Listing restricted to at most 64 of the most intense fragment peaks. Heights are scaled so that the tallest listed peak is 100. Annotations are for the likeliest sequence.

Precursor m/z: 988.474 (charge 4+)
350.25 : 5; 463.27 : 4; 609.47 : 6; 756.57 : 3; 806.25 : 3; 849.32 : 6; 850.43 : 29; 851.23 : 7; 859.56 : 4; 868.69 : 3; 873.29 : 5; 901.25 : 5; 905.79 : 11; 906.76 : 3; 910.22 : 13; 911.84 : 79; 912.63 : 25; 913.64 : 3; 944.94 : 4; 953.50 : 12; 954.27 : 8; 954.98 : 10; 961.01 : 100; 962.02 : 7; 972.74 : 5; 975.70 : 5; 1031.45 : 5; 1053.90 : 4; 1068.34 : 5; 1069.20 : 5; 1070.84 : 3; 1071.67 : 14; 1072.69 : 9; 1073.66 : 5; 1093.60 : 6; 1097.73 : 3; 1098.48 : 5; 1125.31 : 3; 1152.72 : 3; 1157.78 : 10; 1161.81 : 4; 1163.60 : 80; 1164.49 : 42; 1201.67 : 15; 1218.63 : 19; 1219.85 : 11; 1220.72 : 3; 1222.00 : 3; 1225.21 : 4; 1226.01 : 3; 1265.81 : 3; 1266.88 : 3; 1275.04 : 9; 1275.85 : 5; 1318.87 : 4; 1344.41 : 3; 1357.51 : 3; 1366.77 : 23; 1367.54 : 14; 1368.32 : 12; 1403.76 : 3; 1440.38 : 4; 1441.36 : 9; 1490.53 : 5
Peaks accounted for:
910.22: y15++
953.50: y16++
1161.81: y20++
1275.04: y22++
850.43: y22+++
1366.77: y24++
911.84: y24+++
1440.38: y25++
1163.60: y31+++
350.25: b2+
463.27: b3+
859.56: b7+
1071.67: b9+
1218.63: b10+
905.79: y24-H2O+++ or y24-NH3+++
1072.69: b9+ iso1
Candidate: WYIPLADLVFPSPEESEASPQVHPFPDHELEDMK with an M+1 precursor [0.80]; alternatively WYIPLADLVFPSPEESEASPQ[+0.9840]VHPFPDHELEDMK [0.05]
From protein: Active breakpoint cluster region-related protein (Abr, Q5SSL4); Residues: 348-381; Taxon: Mus musculus; Observed mass: 3949.867 Da (M+1 peak)

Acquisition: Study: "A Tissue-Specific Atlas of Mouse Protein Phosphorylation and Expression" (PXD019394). Sample organism: Mus musculus. Conditions of this sample: run type: fraction series; material: brain; extract: whole proteome, in-gel tryptic digest; fraction: 5. The peptides come from proteins digested with trypsin. Spectra were acquired by CID fragmentation; the instrument was LTQ Orbitrap. Expect fragment mass errors of up to 0.5 m/z.